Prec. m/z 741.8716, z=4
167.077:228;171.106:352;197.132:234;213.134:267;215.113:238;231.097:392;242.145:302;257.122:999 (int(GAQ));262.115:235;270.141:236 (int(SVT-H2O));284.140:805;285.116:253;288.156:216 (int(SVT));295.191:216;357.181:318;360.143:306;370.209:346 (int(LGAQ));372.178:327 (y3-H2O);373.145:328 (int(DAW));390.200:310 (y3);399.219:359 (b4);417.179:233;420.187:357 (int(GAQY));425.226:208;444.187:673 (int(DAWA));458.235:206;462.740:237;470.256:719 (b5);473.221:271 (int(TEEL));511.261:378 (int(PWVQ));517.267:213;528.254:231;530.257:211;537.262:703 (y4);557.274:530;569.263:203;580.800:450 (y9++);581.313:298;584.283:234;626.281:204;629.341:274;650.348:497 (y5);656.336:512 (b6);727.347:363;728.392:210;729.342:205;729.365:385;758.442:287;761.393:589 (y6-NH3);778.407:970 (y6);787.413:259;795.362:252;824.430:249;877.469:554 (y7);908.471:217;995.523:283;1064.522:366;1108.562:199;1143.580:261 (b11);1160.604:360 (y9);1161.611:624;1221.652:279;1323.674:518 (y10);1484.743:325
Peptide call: AVIDAWASVTEELGAQYPWVQIFENK
Estimated probability: 0.90
Mods: none | Elemental formula: C138H202N32O41 | Monoisotopic mass: 2963.4705 Da | Explained intensity: 48% | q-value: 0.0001 | Protein: Galactose-1-phosphate uridylyltransferase (Galt, P43424) | Neutral mass: 2963.457 Da | Stretches of unproven order: A1-D4, A7-E11, E12-Q16, P18-W19, E24-K26

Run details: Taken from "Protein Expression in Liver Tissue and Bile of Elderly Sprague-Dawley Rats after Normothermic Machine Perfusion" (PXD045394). The sample was prepared from Rattus norvegicus. Recorded for this sample: strain: Sprague-Dawley; material: liver tissue. The sample was digested using trypsin. For these measurements the instrument was impact II.